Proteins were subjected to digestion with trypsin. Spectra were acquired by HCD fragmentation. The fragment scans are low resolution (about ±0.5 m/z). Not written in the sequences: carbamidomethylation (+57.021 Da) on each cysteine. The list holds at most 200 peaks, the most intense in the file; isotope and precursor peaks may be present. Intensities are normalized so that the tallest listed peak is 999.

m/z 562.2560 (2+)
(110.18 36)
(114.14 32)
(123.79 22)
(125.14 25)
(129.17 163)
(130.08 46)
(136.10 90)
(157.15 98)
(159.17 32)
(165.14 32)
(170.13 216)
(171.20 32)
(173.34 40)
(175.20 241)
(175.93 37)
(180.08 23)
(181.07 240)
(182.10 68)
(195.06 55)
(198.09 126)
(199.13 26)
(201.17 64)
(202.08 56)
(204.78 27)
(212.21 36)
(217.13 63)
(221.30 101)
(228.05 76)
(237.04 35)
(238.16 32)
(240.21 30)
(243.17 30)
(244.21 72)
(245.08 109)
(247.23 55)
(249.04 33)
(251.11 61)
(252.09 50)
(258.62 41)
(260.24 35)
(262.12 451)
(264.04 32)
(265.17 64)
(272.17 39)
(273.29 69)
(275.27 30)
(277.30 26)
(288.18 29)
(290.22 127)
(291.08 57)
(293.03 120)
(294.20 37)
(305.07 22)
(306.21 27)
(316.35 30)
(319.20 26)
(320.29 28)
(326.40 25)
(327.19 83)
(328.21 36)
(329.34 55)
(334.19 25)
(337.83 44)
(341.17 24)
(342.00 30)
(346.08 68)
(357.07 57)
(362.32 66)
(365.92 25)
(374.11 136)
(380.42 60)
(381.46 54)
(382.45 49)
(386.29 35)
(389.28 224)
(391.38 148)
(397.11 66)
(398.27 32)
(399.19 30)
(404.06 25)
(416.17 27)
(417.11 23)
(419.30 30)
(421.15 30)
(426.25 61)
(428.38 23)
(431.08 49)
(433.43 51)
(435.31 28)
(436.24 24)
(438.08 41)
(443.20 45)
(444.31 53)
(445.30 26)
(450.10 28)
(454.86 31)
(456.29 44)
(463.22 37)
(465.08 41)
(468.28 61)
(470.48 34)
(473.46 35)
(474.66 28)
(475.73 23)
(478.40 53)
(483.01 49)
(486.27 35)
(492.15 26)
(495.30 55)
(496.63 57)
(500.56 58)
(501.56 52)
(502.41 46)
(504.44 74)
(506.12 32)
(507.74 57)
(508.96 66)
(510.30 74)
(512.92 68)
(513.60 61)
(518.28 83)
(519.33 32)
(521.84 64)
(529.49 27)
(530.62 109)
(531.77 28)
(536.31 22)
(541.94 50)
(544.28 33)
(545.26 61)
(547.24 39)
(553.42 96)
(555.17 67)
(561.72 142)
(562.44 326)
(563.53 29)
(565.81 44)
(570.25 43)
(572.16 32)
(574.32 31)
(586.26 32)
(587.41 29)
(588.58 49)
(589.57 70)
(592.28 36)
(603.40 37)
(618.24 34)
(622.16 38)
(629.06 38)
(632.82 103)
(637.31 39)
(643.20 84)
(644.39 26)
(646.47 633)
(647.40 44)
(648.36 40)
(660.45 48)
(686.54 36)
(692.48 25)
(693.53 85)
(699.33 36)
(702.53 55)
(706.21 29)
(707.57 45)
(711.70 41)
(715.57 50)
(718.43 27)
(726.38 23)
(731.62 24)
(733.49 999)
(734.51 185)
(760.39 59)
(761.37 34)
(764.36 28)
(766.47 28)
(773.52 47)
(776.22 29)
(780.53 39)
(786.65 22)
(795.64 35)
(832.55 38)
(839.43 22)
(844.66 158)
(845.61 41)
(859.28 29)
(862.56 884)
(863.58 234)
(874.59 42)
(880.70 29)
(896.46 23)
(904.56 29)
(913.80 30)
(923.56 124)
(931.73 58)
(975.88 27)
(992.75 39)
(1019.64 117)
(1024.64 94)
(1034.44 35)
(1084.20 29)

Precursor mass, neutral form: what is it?
1122.497 Da, the result of (m/z minus 1.00728) times 2.

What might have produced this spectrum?
NM[+15.9949]ESGSIVDR (confident)

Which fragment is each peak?
157.15 y1-H2O, 175.20 y1, 244.21 b2-H2O, 245.08 b2-NH3, 262.12 b2, 290.22 y2, 374.11 b3-NH3, 389.28 y3, 391.38 b3, 518.28 b5-NH3, 519.33 b5-NH3 M+1, 553.42 parent-H2O++, 646.47 y6, 647.40 y6 M+1, 733.49 y7, 734.51 y7 M+1, 862.56 y8, 863.58 y8 M+1

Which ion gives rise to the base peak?
Assignment for m/z 733.49: y7, i.e. the last 7 residues (SGSIVDR), charge 1+.

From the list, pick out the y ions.
y1, y2, y3, y6, y7 and y8.

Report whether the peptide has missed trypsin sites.
Missed sites: 0.

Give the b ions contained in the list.
b2 and b3.